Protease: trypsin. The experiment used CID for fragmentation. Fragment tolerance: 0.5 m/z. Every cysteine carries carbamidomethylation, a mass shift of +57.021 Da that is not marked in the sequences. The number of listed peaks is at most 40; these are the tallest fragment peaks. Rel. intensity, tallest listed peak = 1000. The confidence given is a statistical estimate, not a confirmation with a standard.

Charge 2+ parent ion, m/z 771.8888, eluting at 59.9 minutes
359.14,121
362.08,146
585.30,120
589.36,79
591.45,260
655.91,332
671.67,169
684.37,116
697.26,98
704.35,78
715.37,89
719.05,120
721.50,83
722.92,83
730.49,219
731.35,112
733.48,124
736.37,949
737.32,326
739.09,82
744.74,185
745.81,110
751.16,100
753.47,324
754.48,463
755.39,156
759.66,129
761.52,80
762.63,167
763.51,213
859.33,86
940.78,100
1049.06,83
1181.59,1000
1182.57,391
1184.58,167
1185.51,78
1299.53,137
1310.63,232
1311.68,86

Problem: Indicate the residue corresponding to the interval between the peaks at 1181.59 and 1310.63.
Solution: The spacing comes out at 129.04. That corresponds to glutamate (E), residue mass 129.04.

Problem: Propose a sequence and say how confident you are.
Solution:
1. TMEPDADVVLLDPK, almost certain, 99%

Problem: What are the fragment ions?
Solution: 359.14 (y3), 362.08 (b3), 585.30 (y5), 591.45 (y11^2), 655.91 (y12^2), 684.37 (y6), 721.50 (y13^2), 859.33 (b8), 1181.59 (y11), 1182.57 (y11+i), 1184.58 (b11), 1185.51 (b11+i), 1299.53 (b12), 1310.63 (y12), 1311.68 (y12+i)

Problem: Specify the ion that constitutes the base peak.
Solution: Identity of m/z 1181.59: y11 - the last 11 residues (PDADVVLLDPK), charge 1+.

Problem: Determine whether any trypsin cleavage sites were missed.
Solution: Zero missed sites.

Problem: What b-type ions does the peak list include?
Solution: b3, b8, b11 and b12.